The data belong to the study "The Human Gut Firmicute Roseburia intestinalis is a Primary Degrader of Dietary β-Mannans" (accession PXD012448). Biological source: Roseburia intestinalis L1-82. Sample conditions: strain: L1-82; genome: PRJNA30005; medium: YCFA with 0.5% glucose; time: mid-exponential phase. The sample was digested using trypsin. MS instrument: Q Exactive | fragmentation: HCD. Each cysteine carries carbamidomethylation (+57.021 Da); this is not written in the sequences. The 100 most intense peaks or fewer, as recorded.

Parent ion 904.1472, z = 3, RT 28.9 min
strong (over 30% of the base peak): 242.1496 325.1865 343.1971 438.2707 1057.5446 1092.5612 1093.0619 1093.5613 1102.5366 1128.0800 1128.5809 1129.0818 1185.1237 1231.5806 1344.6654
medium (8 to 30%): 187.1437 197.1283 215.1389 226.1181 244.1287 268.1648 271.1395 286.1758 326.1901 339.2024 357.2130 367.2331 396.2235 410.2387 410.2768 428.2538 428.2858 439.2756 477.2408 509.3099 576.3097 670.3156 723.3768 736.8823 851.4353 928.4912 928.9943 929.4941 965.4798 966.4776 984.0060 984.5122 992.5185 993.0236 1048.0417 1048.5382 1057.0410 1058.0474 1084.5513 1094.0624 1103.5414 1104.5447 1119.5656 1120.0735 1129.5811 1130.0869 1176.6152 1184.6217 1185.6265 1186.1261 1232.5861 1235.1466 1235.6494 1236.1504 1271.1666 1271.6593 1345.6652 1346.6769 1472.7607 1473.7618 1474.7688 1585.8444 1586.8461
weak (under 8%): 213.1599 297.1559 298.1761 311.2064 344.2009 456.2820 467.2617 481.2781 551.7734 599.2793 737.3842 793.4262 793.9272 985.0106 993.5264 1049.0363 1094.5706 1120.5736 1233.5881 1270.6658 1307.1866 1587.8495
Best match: VAATIAAEQGNVIKLEHNQFVSTNR
Reliability: 0.99
Modified residues: none; Molecular formula: C117H192N36O38; Monoisotopic mass: 2709.4198 Da; Bonds covered: 18 of 24
Interpreted peaks: 477.2408 y4, 576.3097 y5, 723.3768 y6, 851.4353 y7, 965.4798 y8, 1102.5366 y9, 551.7734 y9^2, 1231.5806 y10, 1344.6654 y11, 1472.7607 y12, 736.8823 y12^2, 1585.8444 y13, 793.4262 y13^2, 928.4912 y16^2, 992.5185 y17^2, 1057.0410 y18^2, 1092.5612 y19^2, 1128.0800 y20^2, 1184.6217 y21^2, 1235.1466 y22^2, 1270.6658 y23^2, 242.1496 b3, 343.1971 b4, 456.2820 b5, 984.0060 y17-17^2, 1048.0417 y18-18^2, 1119.5656 y20-17^2, 325.1865 b4-18, 438.2707 b5-18, 509.3099 b6-18, 428.2858 a5, 187.1437 int TI-28, 197.1283 int TI-18, 213.1599 int VI, 215.1389 int TI, 226.1181 int AAT-18, 244.1287 int AAT, 268.1648 int ATI-18, 271.1395 int GNV, 286.1758 int ATI, 357.2130 int AATI, 326.1901 b4-18 M+1, 344.2009 b4 M+1, 439.2756 b5-18 M+1, 737.3842 y12^2 M+1, 793.9272 y13^2 M+1, 928.9943 y16^2 M+1, 929.4941 y16^2 M+2, 966.4776 y8 M+1, 984.5122 y17-17^2 M+1, 985.0106 y17-17^2 M+2, 993.0236 y17^2 M+1, 993.5264 y17^2 M+2, 1048.5382 y18-18^2 M+1, 1049.0363 y18-18^2 M+2, 1057.5446 y18^2 M+1, 1058.0474 y18^2 M+2, 1093.0619 y19^2 M+1, 1093.5613 y19^2 M+2, 1094.0624 y19^2 M+3, 1103.5414 y9 M+1, 1104.5447 y9 M+2, 1120.0735 y20-17^2 M+1, 1120.5736 y20-17^2 M+2, 1128.5809 y20^2 M+1, 1129.0818 y20^2 M+2, 1129.5811 y20^2 M+3, 1185.1237 y21^2 M+1, 1185.6265 y21^2 M+2, 1186.1261 y21^2 M+3, 1232.5861 y10 M+1, 1233.5881 y10 M+2, 1235.6494 y22^2 M+1, 1236.1504 y22^2 M+2, 1271.1666 y23^2 M+1, 1271.6593 y23^2 M+2, 1345.6652 y11 M+1, 1346.6769 y11 M+2, 1473.7618 y12 M+1, 1474.7688 y12 M+2, 1586.8461 y13 M+1, 1587.8495 y13 M+2